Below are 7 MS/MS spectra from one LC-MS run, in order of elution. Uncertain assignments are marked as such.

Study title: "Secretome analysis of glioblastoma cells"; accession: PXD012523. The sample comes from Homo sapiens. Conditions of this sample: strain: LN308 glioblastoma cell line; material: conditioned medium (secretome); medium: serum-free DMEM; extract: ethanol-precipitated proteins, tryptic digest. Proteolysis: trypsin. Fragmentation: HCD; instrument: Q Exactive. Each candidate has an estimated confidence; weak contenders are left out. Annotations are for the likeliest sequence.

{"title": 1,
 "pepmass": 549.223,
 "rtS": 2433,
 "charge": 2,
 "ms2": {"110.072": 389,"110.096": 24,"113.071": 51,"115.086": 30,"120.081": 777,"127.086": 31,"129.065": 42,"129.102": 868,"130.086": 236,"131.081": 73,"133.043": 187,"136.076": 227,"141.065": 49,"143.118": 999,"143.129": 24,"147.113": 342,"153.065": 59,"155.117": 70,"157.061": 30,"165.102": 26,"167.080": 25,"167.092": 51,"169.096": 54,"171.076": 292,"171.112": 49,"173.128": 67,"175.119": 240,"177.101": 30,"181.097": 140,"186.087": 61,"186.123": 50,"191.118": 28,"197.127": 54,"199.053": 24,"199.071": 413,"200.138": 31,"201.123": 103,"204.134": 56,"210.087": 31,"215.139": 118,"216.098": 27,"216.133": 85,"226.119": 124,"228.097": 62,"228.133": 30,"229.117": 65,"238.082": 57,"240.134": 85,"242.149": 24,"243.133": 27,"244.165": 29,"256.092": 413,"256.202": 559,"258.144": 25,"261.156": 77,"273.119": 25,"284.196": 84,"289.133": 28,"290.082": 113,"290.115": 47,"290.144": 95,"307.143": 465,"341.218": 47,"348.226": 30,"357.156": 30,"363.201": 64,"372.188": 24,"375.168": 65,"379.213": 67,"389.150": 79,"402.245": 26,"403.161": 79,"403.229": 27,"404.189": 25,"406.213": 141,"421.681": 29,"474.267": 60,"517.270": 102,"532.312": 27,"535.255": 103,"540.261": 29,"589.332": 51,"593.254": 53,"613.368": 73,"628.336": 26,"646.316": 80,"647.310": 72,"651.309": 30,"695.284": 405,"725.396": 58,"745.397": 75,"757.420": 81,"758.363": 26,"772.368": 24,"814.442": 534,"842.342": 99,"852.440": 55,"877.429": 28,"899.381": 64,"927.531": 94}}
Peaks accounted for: {"147.113": "y1 +K", "307.143": "y2 +C(cam)", "406.213": "y3 +V", "535.255": "y4 +E", "695.284": "y5 +C(cam)", "421.681": "y6²⁺ +F", "899.381": "y7 +G", "199.071": "b2 +(+26)-DG", "256.092": "b3 +G", "403.161": "b4 +F", "129.102": "y1-H2O", "130.086": "y1-NH3", "289.133": "y2-H2O", "290.115": "y2-NH3", "238.082": "b3-H2O", "171.076": "a2", "228.097": "a3", "375.168": "a4", "389.150": "internal C(cam)EV", "120.081": "imm F", "133.043": "imm C(cam)"}
Best match: (+26)-DGGFC(cam)EVC(cam)K
Estimated confidence: 0.85
Other contenders: other [0.15]

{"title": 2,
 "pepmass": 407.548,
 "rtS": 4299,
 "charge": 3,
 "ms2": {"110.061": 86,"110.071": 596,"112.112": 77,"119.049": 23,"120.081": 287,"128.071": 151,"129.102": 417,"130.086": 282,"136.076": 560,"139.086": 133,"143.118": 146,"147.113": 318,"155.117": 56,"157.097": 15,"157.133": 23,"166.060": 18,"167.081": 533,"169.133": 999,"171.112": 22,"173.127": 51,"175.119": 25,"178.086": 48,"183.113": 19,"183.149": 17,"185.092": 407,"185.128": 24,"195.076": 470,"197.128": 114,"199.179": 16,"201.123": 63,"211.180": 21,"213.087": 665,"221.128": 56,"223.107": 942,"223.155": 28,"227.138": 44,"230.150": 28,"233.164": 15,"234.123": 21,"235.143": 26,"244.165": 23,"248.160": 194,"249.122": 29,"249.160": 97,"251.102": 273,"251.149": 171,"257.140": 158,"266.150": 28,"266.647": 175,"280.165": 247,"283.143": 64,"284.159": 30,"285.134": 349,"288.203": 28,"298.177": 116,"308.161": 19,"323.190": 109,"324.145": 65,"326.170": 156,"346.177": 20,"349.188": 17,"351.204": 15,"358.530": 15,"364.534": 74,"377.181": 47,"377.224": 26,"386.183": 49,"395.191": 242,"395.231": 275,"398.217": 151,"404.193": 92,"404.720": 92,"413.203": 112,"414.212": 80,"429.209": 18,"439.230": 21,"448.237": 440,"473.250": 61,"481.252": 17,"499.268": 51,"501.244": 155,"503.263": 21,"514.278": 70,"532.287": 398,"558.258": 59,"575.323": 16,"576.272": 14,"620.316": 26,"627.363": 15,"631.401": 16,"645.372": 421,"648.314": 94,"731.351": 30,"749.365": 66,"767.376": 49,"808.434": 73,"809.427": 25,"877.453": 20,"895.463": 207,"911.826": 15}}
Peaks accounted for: {"147.113": "y1 +K", "248.160": "y2 +T", "395.231": "y3 +F", "532.287": "y4 +H", "266.647": "y4²⁺", "645.372": "y5 +L", "323.190": "y5²⁺", "808.434": "y6 +Y", "404.720": "y6²⁺", "895.463": "y7 +S", "448.237": "y7²⁺", "213.087": "b2 +(+26)-EG", "326.170": "b3 +I", "413.203": "b4 +S", "576.272": "b5 +Y", "129.102": "y1-H2O", "130.086": "y1-NH3", "230.150": "y2-H2O", "514.278": "y4-H2O", "627.363": "y5-H2O", "877.453": "y7-H2O", "439.230": "y7-H2O²⁺", "195.076": "b2-H2O", "308.161": "b3-H2O", "395.191": "b4-H2O", "558.258": "b5-H2O", "128.071": "a1", "185.092": "a2", "298.177": "a3", "143.118": "internal GI-CO", "171.112": "internal GI", "173.127": "internal IS-CO", "183.113": "internal IS-H2O", "201.123": "internal IS", "221.128": "internal FT-CO", "223.107": "internal SY-CO", "223.155": "internal LH-CO", "249.122": "internal FT", "251.102": "internal SY", "251.149": "internal LH", "257.140": "internal HF-CO", "285.134": "internal HF", "386.183": "internal HFT", "398.217": "internal LHF", "414.212": "internal YLH", "499.268": "internal LHFT", "501.244": "internal SYLH", "110.071": "imm H", "120.081": "imm F", "136.076": "imm Y"}
Best match: (+26)-EGISYLHFTK
Estimated confidence: 0.85
Other contenders: other [0.15]

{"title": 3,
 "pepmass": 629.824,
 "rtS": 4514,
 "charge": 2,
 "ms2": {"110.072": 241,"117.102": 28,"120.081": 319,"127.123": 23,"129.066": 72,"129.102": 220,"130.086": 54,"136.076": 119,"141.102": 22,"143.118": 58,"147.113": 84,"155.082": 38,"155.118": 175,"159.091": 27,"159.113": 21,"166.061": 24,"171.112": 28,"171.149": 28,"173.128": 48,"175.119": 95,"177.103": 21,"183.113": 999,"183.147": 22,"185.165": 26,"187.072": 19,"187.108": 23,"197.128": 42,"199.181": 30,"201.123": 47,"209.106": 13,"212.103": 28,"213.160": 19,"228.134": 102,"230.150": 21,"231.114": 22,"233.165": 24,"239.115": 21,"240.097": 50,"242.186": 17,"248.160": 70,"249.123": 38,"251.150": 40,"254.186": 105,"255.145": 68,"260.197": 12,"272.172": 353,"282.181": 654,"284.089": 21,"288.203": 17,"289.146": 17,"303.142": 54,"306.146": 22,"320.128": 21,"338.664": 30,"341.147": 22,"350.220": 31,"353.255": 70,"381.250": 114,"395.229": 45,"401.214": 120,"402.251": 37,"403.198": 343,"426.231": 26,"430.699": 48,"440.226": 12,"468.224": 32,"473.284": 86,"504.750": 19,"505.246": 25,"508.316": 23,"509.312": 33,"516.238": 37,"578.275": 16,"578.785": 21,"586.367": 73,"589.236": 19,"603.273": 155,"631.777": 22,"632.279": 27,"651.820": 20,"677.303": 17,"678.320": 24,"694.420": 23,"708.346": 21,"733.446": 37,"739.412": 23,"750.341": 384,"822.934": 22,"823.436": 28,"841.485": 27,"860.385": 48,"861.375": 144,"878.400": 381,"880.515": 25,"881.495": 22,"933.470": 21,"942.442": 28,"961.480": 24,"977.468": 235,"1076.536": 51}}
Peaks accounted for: {"175.119": "y1 +R", "272.172": "y2 +P", "401.214": "y3 +E", "516.238": "y4 +D", "603.273": "y5 +S", "750.341": "y6 +F", "878.400": "y7 +Q", "977.468": "y8 +V", "1076.536": "y9 +V", "183.113": "b2 +(+26)-VG", "282.181": "b3 +V", "381.250": "b4 +V", "509.312": "b5 +Q", "255.145": "y2-NH3", "860.385": "y7-H2O", "861.375": "y7-NH3", "430.699": "y7-H2O²⁺", "155.118": "a2", "254.186": "a3", "353.255": "a4", "228.134": "internal VQ", "120.081": "imm F"}
Best match: (+26)-VGVVQFSDEPR
Estimated confidence: 0.90

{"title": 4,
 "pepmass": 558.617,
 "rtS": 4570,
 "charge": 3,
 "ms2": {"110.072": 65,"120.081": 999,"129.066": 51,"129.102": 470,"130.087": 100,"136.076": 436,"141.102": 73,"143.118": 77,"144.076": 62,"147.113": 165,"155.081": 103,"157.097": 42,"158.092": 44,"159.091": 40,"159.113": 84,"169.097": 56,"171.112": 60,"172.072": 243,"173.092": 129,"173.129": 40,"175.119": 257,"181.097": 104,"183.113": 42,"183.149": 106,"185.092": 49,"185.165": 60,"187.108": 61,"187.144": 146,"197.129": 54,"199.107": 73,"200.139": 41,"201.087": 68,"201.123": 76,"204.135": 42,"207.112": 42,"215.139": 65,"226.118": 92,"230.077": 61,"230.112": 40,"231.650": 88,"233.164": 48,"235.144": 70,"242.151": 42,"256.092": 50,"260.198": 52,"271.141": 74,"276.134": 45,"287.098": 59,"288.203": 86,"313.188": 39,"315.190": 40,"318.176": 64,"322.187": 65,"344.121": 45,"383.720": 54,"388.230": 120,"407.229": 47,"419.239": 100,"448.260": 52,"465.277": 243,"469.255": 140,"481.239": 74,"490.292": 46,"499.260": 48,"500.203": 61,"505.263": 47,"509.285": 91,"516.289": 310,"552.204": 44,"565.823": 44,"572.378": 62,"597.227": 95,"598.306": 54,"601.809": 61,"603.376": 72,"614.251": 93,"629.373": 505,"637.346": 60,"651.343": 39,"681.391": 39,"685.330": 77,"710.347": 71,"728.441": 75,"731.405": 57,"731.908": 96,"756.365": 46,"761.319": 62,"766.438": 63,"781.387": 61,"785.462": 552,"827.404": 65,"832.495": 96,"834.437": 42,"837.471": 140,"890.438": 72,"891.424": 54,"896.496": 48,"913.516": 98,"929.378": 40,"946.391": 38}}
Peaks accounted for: {"175.119": "y1 +R", "388.230": "y3 +NV", "516.289": "y4 +Q", "629.373": "y5 +L", "315.190": "y5²⁺", "728.441": "y6 +V", "785.462": "y7 +G", "913.516": "y8 +Q", "172.072": "b2 +(cam)-GG", "271.141": "b3 +V", "614.251": "b6 +NDN", "761.319": "b7 +F", "158.092": "y1-NH3", "499.260": "y4-NH3", "896.496": "y8-NH3", "597.227": "b6-NH3", "929.378": "b9-NH3", "144.076": "a2", "344.121": "internal NDN", "120.081": "imm F"}
Best match: (cam)-GGVNDNFQGVLQNVR
Estimated confidence: 0.65
Other contenders: other [0.35]

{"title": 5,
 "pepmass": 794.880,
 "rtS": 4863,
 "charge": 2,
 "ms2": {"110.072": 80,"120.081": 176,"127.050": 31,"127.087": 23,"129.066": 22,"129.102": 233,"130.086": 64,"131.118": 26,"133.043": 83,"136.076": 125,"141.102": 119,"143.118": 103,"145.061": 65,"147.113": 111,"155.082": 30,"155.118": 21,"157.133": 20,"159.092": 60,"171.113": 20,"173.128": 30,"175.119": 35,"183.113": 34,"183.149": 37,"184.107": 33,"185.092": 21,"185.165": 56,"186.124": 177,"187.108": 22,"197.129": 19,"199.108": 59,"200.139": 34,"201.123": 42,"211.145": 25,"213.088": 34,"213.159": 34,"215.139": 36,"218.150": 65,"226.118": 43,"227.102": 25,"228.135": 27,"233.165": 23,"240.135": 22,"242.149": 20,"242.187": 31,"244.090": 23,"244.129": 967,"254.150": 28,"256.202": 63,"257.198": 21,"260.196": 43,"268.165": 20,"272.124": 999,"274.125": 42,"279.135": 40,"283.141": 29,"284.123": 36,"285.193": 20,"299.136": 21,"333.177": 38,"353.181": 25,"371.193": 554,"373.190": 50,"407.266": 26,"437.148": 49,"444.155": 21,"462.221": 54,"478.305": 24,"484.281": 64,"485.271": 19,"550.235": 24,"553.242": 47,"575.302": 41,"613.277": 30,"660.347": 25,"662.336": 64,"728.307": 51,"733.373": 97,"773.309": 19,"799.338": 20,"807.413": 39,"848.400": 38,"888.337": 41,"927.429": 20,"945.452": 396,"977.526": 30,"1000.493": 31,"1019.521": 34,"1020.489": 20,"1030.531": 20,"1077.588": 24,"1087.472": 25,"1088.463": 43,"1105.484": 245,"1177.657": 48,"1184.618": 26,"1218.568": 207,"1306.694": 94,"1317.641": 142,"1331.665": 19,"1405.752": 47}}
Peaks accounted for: {"147.113": "y1 +K", "218.150": "y2 +A", "333.177": "y3 +D", "462.221": "y4 +E", "575.302": "y5 +L", "662.336": "y6 +S", "733.373": "y7 +A", "848.400": "y8 +D", "945.452": "y9 +P", "1105.484": "y10 +C(cam)", "553.242": "y10²⁺", "1218.568": "y11 +I", "1317.641": "y12 +V", "272.124": "b2 +(cam)-DV", "371.193": "b3 +V", "484.281": "b4 +I", "927.429": "b8", "129.102": "y1-H2O", "130.086": "y1-NH3", "200.139": "y2-H2O", "201.123": "y2-NH3", "1087.472": "y10-H2O", "1088.463": "y10-NH3", "353.181": "b3-H2O", "145.061": "a1", "244.129": "a2", "185.092": "internal PD-CO", "185.165": "internal VI-CO", "213.088": "internal PD", "213.159": "internal VI", "284.123": "internal PDA", "373.190": "internal VIC(cam)", "444.155": "internal C(cam)PDA", "133.043": "imm C(cam)"}
Best match: (cam)-DVVIC(cam)PDASLEDAK
Estimated confidence: 0.70
Other contenders: other [0.30]

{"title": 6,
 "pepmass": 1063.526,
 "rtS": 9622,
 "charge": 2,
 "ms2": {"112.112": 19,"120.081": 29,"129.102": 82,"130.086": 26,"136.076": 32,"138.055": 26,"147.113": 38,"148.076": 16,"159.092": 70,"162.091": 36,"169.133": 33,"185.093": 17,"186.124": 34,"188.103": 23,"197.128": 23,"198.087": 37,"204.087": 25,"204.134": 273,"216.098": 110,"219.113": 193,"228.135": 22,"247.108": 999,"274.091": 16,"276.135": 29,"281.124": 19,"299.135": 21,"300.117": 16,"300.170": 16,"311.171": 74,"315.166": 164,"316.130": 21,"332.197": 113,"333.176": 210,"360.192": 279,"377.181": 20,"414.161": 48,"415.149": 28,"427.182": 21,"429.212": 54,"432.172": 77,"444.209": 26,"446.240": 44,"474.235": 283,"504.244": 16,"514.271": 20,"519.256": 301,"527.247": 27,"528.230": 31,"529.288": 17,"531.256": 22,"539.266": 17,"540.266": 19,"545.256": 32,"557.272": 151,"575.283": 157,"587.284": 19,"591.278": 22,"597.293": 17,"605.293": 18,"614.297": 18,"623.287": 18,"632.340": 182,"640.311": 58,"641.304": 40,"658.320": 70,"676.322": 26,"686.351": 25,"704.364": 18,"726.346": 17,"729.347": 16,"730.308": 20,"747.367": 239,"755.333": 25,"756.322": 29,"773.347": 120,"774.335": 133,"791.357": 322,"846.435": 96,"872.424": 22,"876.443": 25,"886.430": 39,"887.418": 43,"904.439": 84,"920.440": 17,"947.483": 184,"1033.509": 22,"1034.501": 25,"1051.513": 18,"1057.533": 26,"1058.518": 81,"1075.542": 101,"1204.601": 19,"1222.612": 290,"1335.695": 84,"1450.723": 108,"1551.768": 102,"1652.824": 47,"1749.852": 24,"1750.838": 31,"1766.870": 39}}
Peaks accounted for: {"147.113": "y1 +K", "204.134": "y2 +G", "333.176": "y3 +E", "519.256": "y4 +W", "632.340": "y5 +L", "747.367": "y6 +D", "846.435": "y7 +V", "947.483": "y8 +T", "1075.542": "y9 +Q", "1222.612": "y10 +F", "1335.695": "y11 +I", "1450.723": "y12 +D", "1551.768": "y13 +T", "1652.824": "y14 +T", "1766.870": "y15 +N", "247.108": "b2 +(+26)-YG", "360.192": "b3 +I", "474.235": "b4 +N", "575.283": "b5 +T", "791.357": "b7 +TD", "904.439": "b8 +I", "1051.513": "b9 +F", "129.102": "y1-H2O", "130.086": "y1-NH3", "186.124": "y2-H2O", "315.166": "y3-H2O", "1057.533": "y9-H2O", "1058.518": "y9-NH3", "1204.601": "y10-H2O", "557.272": "b5-H2O", "658.320": "b6-H2O", "773.347": "b7-H2O", "774.335": "b7-NH3", "886.430": "b8-H2O", "887.418": "b8-NH3", "162.091": "a1", "219.113": "a2", "332.197": "a3", "446.240": "a4", "876.443": "a8", "188.103": "internal NT-CO", "198.087": "internal NT-H2O", "216.098": "internal NT", "228.135": "internal IN", "276.135": "internal FQ", "300.170": "internal LW", "316.130": "internal WE", "377.181": "internal FQT", "429.212": "internal LWE", "432.172": "internal NTTD", "444.209": "internal QTVD", "504.244": "internal DIFQ", "120.081": "imm F", "136.076": "imm Y", "159.092": "imm W"}
Best match: (+26)-YGINTTDIFQTVDLWEGK
Estimated confidence: 0.85
Other contenders: other [0.15]

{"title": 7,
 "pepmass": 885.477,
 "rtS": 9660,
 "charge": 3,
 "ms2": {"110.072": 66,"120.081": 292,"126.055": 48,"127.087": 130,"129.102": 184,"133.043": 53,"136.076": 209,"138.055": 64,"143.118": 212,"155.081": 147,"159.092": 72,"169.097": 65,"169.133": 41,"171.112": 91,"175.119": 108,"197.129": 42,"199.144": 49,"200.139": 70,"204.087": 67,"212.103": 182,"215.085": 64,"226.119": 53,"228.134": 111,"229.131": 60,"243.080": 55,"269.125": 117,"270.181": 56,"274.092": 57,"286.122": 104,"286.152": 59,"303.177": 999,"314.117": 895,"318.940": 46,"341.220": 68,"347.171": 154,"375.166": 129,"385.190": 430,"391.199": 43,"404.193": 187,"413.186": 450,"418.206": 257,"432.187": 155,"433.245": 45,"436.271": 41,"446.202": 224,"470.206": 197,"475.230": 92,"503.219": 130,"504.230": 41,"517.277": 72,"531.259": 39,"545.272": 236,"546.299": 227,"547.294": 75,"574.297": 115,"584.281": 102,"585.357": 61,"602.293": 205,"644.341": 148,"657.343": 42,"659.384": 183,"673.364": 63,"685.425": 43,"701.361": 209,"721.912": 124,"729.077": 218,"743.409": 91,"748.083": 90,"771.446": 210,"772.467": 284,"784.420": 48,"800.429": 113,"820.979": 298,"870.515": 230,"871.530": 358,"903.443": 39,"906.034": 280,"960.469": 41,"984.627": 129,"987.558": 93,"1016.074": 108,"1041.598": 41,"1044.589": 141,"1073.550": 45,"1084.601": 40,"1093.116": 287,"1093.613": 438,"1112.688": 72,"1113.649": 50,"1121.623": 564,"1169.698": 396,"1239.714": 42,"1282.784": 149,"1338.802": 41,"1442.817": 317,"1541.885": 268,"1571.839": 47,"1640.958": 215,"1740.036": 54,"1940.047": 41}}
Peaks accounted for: {"175.119": "y1 +R", "303.177": "y2 +Q", "418.206": "y3 +D", "546.299": "y4 +K", "659.384": "y5 +L", "772.467": "y6 +L", "871.530": "y7 +V", "436.271": "y7²⁺", "984.627": "y8 +I", "1112.688": "y9 +Q", "1169.698": "y10 +G", "585.357": "y10²⁺", "1282.784": "y11 +I", "1442.817": "y12 +C(cam)", "721.912": "y12²⁺", "1541.885": "y13 +V", "771.446": "y13²⁺", "1640.958": "y14 +V", "820.979": "y14²⁺", "1740.036": "y15 +V", "870.515": "y15²⁺", "906.034": "y16²⁺ +A", "987.558": "y17²⁺ +Y", "1016.074": "y18²⁺ +G", "1044.589": "y19²⁺ +G", "1093.116": "y20²⁺ +P", "1121.623": "y21²⁺ +G", "243.080": "b2 +C(pyrocam)V", "314.117": "b3 +A", "413.186": "b4 +V", "470.206": "b5 +G", "286.152": "y2-NH3", "1084.601": "y20-NH3²⁺", "215.085": "a2", "286.122": "a3", "385.190": "a4", "127.087": "internal GP-CO", "143.118": "internal VA-CO", "155.081": "internal GP", "171.112": "internal VA", "199.144": "internal VV", "212.103": "internal GPG", "228.134": "internal AVG", "269.125": "internal GPGG", "270.181": "internal VAV", "341.220": "internal QIV", "375.166": "internal PGGY", "391.199": "internal GYAV", "433.245": "internal YAVV", "446.202": "internal PGGYA", "545.272": "internal PGGYAV", "133.043": "imm C(cam)", "136.076": "imm Y", "1093.613": "y20²⁺ M+1"}
Best match: C(pyrocam)VAVGPGGYAVVVC(cam)IGQIVLLKDQR
Estimated confidence: 0.75
Other contenders: other [0.25]